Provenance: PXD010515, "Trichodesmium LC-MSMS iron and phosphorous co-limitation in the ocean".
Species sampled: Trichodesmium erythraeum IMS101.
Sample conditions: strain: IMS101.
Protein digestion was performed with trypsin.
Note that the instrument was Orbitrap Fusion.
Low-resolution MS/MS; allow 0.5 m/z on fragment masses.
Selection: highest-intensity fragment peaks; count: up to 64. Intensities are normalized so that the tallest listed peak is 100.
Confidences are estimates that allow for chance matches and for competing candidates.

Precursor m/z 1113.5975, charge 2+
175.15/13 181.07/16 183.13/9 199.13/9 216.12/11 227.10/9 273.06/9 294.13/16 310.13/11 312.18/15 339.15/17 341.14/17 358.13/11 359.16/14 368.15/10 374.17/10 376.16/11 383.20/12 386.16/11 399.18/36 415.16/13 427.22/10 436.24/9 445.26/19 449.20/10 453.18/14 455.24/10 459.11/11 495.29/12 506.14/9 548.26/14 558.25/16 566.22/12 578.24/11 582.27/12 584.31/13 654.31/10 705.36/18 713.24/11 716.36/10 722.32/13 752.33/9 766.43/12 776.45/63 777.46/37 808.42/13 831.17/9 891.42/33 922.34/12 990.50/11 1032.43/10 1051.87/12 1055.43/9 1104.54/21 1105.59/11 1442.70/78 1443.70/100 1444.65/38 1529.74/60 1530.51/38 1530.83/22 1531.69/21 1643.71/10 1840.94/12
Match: LAGGSPTISPQLNVDAFLAQAR
P(correct): 0.99
Modified residues: none | Monoisotopic mass: 2225.1804 Da | Mass error: +0.0 ppm | Intensity explained: 40% | Bond coverage: 12 of 21 | Protein: Peptidase M48, Ste24p (Tery_1907, Q114B2) | Protein's organism: Trichodesmium erythraeum | Order not fixed by the main ion series: L1-S5, P6-T7, P10-N13, Q20-A21
Explained peaks:
| m/z | ion |
|---|---|
| 175.15 | y1 |
| 374.17 | y3 |
| 445.26 | y4 |
| 558.25 | y5 |
| 705.36 | y6 |
| 776.45 | y7 |
| 891.42 | y8 |
| 990.50 | y9 |
| 1442.70 | y13 |
| 722.32 | y13++ |
| 1529.74 | y14 |
| 1840.94 | y17 |
| 386.16 | b5 |
| 584.31 | b7 |
| 427.22 | y4-H2O |
| 368.15 | b5-H2O |
| 566.22 | b7-H2O |
| 766.43 | b9-H2O |
| 358.13 | a5 |
| 455.24 | a6 |
| 777.46 | y7 M+1 |